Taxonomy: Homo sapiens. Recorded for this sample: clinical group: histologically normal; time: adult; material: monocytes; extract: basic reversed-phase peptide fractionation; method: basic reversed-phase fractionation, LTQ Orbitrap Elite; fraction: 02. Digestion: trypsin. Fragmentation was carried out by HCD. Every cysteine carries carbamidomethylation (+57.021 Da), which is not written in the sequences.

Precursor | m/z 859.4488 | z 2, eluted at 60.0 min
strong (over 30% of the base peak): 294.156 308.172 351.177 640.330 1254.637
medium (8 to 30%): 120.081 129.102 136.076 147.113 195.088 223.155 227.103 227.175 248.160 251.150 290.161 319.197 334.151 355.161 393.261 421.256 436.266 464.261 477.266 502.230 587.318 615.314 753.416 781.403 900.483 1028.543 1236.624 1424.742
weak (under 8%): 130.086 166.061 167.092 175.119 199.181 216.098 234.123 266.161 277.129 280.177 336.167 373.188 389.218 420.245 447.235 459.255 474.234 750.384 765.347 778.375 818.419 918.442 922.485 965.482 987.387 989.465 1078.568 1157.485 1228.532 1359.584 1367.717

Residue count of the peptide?
Peptide length = 15 residues.

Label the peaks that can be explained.
imm. F: 120.081
a1: 129.102
y1-NH3: 130.086
imm. Y: 136.076
y1: 147.113
int HG-CO: 167.092
int HG: 195.088
int PE: 227.103
y2: 248.160
a2: 266.161
b2: 294.156
int HGL: 308.172
y3: 319.197
b3: 351.177
int PEQ: 355.161
int QFL: 389.218
y4: 420.245
a4: 436.266
y5-H2O: 459.255
b4: 464.261
y5: 477.266
int PEQF: 502.230
int PEQFL: 615.314
y6: 640.330
y7: 753.416
int PEQFLY: 778.375
y14++: 781.403
b7: 818.419
y8: 900.483
b8: 965.482
y9: 1028.543
b9: 1078.568
y11-H2O: 1236.624
y11: 1254.637
y12: 1367.717
y13: 1424.742

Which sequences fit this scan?
(carb)-LHGLPEQFLYGTATK
P(correct): 99%

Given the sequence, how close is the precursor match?
The error is -0.3 ppm relative to the theoretical m/z of 859.4490.

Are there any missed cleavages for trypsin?
No, none.